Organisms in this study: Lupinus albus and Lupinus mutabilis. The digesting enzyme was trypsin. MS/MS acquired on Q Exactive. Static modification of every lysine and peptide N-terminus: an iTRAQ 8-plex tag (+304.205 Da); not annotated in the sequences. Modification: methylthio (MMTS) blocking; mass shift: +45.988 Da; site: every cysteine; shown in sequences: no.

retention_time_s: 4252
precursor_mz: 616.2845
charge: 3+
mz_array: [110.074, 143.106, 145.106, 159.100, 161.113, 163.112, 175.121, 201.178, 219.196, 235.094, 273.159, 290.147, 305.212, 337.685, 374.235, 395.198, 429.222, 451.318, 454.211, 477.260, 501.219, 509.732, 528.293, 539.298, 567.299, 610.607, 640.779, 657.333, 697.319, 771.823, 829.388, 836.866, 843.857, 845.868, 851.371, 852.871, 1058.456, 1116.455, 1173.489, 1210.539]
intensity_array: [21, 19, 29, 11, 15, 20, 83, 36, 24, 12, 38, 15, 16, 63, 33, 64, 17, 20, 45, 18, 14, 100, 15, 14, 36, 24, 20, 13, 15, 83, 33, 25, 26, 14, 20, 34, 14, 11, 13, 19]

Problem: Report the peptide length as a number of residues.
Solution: 12 residues in total.

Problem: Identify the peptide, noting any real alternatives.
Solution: CLFDNDDEVRDR
Est. probability: 99%
Competing matches: none

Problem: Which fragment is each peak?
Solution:
- y1, 175.121
- y2, 290.147
- y4²⁺, 273.159
- y5²⁺, 337.685
- y6²⁺, 395.198
- y8²⁺, 509.732
- y10²⁺, 640.779
- y11²⁺, 697.319
- b1, 454.211
- b2, 567.299
- b4, 829.388
- b6, 1058.456
- b7, 1173.489
- b11²⁺, 836.866
- y3-NH3, 429.222
- y4-NH3, 528.293
- y5-NH3, 657.333
- y8-NH3²⁺, 501.219
- y9-NH3, 1116.455
- a2, 539.298
- precursor-NH3³⁺, 610.607
- whole tag, 305.212